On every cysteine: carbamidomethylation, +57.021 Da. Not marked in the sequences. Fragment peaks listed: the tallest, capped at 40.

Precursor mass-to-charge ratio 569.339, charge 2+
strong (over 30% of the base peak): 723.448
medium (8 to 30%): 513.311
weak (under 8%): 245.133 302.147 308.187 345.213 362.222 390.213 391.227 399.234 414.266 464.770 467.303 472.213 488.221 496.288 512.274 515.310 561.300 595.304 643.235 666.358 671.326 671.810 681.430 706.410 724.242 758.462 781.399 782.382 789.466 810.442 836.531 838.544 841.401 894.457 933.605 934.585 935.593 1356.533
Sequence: GFPLPLPAGIR [strong, 90%]
Modifications: none; Chemical formula: C55H88N14O12; Bonds covered: 4 of 10; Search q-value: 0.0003; Protein's organism: Mus musculus; Neutral mass: 1136.663 Da; Residues the ladder does not order: G1-F2, P5-L6, P7-R11
Interpreted peaks: 513.311 y_5; 723.448 y_7; 836.531 y_8; 933.605 y_9; 467.303 y_9^2; 302.147 b_3; 399.234 y_4-NH3; 496.288 y_5-NH3

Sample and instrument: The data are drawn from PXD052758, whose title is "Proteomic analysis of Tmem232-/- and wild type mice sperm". In terms of species, the sample is from Mus musculus. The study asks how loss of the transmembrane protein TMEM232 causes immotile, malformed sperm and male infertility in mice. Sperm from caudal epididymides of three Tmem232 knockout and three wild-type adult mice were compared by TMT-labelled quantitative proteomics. Sample details: material: sperm from caudal epididymis; time: 8 weeks old; multiplexed genotypes: Tmem232 knockout and wild type. Protease: trypsin. The mass spectrometer used for acquisition was timsTOF Pro. Charge deconvolution was applied to those fragments whose charge was readable.